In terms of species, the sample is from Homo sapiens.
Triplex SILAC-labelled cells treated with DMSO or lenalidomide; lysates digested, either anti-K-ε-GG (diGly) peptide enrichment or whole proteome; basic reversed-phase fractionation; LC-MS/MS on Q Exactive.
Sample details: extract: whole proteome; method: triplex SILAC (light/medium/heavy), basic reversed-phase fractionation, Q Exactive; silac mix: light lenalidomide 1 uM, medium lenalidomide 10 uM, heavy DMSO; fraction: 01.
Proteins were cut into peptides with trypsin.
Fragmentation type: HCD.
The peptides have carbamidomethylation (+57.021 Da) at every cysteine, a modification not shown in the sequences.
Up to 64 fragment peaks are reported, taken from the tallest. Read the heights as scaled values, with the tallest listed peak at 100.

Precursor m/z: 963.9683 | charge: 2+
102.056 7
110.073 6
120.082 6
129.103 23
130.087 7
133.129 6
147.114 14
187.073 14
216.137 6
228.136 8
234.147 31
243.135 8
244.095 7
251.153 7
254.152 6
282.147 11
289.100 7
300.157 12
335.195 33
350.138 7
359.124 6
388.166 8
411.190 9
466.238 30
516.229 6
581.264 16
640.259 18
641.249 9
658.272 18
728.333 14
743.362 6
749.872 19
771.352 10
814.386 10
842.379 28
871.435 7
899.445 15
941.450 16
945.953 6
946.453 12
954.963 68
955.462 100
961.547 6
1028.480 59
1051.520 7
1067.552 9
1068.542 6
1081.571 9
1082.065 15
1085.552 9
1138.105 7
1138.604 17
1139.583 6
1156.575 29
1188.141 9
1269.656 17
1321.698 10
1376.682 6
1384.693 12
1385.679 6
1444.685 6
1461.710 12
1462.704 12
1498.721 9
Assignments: a1 102.06 | F immonium 120.08 | y1-H2O 129.10 | y1-NH3 130.09 | y1 147.11 | b2 187.07 | y2-H2O 216.14 | y2 234.15 | internal LE 243.14 | internal EN 244.10 | b3-H2O 282.15 | b3 300.16 | y3 335.20 | internal END 359.12 | b4-H2O 411.19 | y4 466.24 | y5 581.26 | b6-H2O 640.26 | b6-NH3 641.25 | b6 658.27 | y6 728.33 | a7 743.36 | y13(2+) 749.87 | b7 771.35 | y14(2+) 814.39 | y7 842.38 | b8 899.45 | y8 941.45 | precursor-H2O(2+) 954.96 | precursor-NH3(2+) 955.46 | y9 1028.48 | b10-H2O 1067.55 | b10-NH3 1068.54 | b10 1085.55 | y10 1156.58 | y11 1269.66 | y12 1384.69 | b13-NH3 1444.69 | b13 1461.71 | b13 isotope 1462.70 | y13 1498.72
Putative peptide: EGLENDLKSVNFDMTSK
Assignment confidence: secure, 99%
Not ruled out: -
Mods: none
Chemical formula: C81H131N21O31S
Monoisotopic mass: 1925.9041 Da
Matched intensity: 80%
Protein match: Programmed cell death 6-interacting protein (PDCD6IP, Q8WUM4)
Protein's organism: Homo sapiens
Order not shown by the fragments: E1-G2